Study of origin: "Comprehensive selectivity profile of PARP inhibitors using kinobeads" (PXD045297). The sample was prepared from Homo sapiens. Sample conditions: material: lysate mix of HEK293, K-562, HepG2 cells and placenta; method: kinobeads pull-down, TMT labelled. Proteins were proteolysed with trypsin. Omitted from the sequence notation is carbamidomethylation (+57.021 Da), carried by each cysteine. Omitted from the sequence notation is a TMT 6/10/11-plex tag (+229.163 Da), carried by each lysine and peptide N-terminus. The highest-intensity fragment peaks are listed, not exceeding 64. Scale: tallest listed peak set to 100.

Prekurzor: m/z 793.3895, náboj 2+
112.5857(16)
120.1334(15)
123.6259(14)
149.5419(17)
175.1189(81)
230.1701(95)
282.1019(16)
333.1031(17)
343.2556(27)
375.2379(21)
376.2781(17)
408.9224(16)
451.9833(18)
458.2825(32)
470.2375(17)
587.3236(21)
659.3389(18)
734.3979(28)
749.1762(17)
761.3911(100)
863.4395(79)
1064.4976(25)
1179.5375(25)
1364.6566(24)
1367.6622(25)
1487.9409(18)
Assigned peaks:
ion	m/z
y1 +R	175.1189
y3 +VT	375.2379
b1 +L	343.2556
b2 +D	458.2825
b3 +E	587.3236
b4 +F	734.3979
b5 +E	863.4395
y9-CH4SO	1064.4976
y10-CH4SO	1179.5375
precursor-CH4SO 2+	761.3911
intact tag	230.1701
Proposed peptides:
* LDEFENM(ox)SVTR (confidence 99%)
Formula: C64[13C]4H109N16[15N]O24S
Calculated monoisotopic mass: 1584.7657 Da
Bond coverage: 7 of 10
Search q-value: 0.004
Source protein: Serine/threonine-protein kinase PAK 4 (PAK4, O96013)
Residues: 86-96
Organism: Homo sapiens
Precursor neutral mass: 1584.764 Da
Order taken from the database: N6-S8, V9-T10